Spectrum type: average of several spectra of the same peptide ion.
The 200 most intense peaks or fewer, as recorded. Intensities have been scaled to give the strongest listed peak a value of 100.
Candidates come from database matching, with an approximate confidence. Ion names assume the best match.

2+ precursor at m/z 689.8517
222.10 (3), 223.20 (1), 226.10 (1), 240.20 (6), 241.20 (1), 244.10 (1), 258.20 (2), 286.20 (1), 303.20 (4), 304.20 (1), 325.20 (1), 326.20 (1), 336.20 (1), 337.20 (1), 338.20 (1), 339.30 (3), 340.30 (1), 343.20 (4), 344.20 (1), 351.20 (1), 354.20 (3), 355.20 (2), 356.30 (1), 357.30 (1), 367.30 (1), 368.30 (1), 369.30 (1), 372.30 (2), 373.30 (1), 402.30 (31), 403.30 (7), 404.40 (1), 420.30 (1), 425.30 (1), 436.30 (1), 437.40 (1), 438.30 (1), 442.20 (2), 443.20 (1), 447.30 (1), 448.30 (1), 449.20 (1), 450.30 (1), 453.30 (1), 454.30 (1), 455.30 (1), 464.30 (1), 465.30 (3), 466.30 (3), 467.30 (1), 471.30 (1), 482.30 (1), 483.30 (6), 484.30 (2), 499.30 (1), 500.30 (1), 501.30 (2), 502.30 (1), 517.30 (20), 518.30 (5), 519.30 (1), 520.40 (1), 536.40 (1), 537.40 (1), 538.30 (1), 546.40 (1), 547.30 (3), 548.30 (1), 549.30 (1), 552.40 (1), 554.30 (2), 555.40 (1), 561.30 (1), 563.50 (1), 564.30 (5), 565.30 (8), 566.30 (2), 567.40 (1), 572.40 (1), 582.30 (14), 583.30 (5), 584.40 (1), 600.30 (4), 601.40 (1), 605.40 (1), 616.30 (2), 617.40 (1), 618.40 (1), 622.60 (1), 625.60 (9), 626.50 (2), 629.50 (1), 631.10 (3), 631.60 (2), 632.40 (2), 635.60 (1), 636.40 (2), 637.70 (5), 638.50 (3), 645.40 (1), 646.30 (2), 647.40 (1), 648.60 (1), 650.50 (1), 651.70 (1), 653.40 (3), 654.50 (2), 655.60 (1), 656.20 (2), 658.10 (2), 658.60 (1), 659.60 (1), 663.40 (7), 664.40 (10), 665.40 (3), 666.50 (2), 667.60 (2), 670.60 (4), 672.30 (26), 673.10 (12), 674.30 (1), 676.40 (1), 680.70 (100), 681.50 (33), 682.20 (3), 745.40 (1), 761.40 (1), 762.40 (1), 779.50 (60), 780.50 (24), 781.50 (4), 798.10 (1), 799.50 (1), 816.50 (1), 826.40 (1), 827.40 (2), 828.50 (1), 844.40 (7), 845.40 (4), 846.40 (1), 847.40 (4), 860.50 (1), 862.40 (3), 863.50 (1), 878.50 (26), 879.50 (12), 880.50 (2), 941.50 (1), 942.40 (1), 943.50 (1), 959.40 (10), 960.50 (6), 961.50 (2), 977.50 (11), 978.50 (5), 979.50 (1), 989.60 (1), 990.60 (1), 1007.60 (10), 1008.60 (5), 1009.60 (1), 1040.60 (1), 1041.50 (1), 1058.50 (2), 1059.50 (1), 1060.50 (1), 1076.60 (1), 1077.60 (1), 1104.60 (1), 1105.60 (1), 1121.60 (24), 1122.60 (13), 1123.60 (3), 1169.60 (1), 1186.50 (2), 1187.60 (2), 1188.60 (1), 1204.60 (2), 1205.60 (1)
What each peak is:
y2 303.20
y3 402.30
y4 517.30
y6 779.50
y7 878.50
y8 1007.60
y9 1121.60
y10^2 625.60
b4 501.30
b5 600.30
b7 862.40
b8 977.50
y5-NH3 663.40
b2-H2O 240.20
b3-H2O 354.20
b4-H2O 483.30
b5-H2O 582.30
b7-H2O 844.40
b8-H2O 959.40
b9-H2O 1058.50
prec-H2O^2 680.70
y3 iso1 403.30
b4 iso1 502.30
y4 iso1 518.30
b5 iso1 601.40
y6 iso1 780.50
b7 iso1 863.50
y7 iso1 879.50
b8 iso1 978.50
y8 iso1 1008.60
y9 iso1 1122.60
Candidate: EKNEVVYDVQR (prob. 99%)
Modifications: none; Share of listed intensity explained: 60%; Cleavages seen: 8 of 10; Source protein: Kappa-casein (Csn3, P04468); Residues: 32-42; Taxon: Rattus norvegicus

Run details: Origin (species): Rattus norvegicus. Fragmented by CID. MS2 resolution: low (0.5 m/z tolerance).